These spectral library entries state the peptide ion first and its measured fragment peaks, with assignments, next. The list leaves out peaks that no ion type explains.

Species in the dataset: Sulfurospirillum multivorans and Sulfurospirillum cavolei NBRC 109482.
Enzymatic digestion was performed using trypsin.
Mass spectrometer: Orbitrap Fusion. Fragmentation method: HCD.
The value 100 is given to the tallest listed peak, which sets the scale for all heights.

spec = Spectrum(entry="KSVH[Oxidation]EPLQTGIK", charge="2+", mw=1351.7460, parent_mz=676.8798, mz=np.array([101.071,110.071,129.102,130.086,147.113,159.113,187.108,260.197,317.218,339.166,418.266,468.256,469.204,509.770,538.280,546.325,597.300,612.833,667.878,668.371,756.462,807.437,885.504,935.495,1021.534,1038.560,1093.564,1137.627,1206.649,1224.660]), rel=np.array([10,15,100,19,47,11,9,14,25,12,38,15,11,12,14,17,15,25,49,78,43,17,13,17,14,20,26,26,27,71]), ann=["Q immonium","H immonium","y1-H2O+","y1-NH3+","y1+","SV-CO internal","SV internal","y2+","y3+","b6-NH3++","y4+","b4+","SVH[Oxidation]E internal","b9-H2O++","b10-H2O++","y5+","b5+","y11++","p-H2O++","p-NH3++","y7+","b7+","y8+","b8+","y9-NH3+","y9+","b10+","y10+","b11+","y11+"])
Match confidence: 90%

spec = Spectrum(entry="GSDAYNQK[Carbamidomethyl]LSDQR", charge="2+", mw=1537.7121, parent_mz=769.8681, mz=np.array([136.076,145.061,175.119,242.077,243.109,260.088,278.113,285.167,286.151,303.130,303.177,313.114,331.125,418.204,457.739,466.193,476.178,494.188,501.267,505.237,514.761,523.273,591.205,604.805,608.230,618.321,640.323,689.325,697.839,719.262,736.291,741.353,760.857,761.353,803.438,914.468,931.496,1017.466,1028.512,1034.490,1045.539,1191.575,1208.602,1236.549,1279.640]), rel=np.array([8,4,7,11,4,18,2,3,5,8,100,3,23,7,2,9,3,6,2,35,2,7,3,13,2,36,11,3,6,4,5,3,7,13,28,6,16,2,8,7,38,2,17,12,3]), ann=["Y immonium","b2+","y1+","b3-H2O+","NQ internal","b3+","YN internal","y2-H2O+","y2-NH3+","a4+","y2+","b4-H2O+","b4+","y3+","y7-NH3++","a5+","b5-H2O+","b5+","K[Carbamidomethyl]LSD internal","y4+","y8-NH3++","y8++","b6-NH3+","y9++","b6+","y5+","y10++","y11-NH3++","y11++","b7-NH3+","b7+","y12++","p-H2O++","p-NH3++","y6+","y7-NH3+","y7+","b9-NH3+","y8-NH3+","b9+","y8+","y9-NH3+","y9+","b11+","y10+"])
Match confidence: 90%